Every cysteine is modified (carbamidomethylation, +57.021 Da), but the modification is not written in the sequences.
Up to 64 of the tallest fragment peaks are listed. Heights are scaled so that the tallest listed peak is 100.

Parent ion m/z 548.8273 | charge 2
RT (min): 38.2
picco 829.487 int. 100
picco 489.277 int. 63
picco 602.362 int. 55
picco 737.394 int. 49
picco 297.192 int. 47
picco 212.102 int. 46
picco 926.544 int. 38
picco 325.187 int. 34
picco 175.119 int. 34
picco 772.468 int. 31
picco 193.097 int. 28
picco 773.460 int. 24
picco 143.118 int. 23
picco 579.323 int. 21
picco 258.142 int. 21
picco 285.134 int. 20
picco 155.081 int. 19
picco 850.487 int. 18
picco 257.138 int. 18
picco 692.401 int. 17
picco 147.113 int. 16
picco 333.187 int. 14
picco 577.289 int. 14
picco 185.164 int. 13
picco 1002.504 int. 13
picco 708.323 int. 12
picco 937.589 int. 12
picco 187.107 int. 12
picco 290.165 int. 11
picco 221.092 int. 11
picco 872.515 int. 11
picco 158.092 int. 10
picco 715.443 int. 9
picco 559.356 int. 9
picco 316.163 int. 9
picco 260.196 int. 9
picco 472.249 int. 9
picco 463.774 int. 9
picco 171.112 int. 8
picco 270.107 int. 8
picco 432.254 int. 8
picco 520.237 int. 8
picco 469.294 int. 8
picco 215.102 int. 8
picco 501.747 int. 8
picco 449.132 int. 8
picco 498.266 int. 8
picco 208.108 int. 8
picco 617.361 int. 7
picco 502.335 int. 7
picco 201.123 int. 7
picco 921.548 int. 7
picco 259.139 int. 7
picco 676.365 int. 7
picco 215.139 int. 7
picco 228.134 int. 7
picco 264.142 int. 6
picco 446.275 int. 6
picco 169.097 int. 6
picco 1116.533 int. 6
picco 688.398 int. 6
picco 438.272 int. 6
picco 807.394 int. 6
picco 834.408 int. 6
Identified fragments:
- y1, 175.12
- y3, 333.19
- y4, 432.25
- y5, 489.28
- y6, 602.36
- y7, 715.44
- y8, 772.47
- y9, 829.49
- y10, 926.54
- y10(2+), 463.77
- b2, 171.11
- b4, 325.19
- y1-NH3, 158.09
- y2-NH3, 259.14
- y3-NH3, 316.16
- y5-NH3, 472.25
- a2, 143.12
- a4, 297.19
- internal-PG, 155.08
- internal-PGG, 212.10
- internal-GGL, 228.13
- internal-VGT, 258.14
- internal-PGGLI, 438.27
Assignment: AVPGGLIGVGTR (secure, 99%)
Molecular formula: C48H85N15O14 | Calculated mass: 1095.6400 Da | Intensity explained: 55% | Precursor neutral mass: 1095.640 Da | Cleavage: one end was not made by the enzyme | Stretches of unproven order: A1-V2, G10-T11

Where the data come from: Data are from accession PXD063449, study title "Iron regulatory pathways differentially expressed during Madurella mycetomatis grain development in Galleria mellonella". Organism: Madurella mycetomatis. Sample conditions: strain: MM55; material: mycelia; treatment: iron limitation; time: 7 days; medium: iron-deplete yeast nitrogen base with glucose and glutamine, pH 6.5; extract: SDS lysate, FASP tryptic digest. Proteins were digested with trypsin. Measured on Q Exactive (HCD).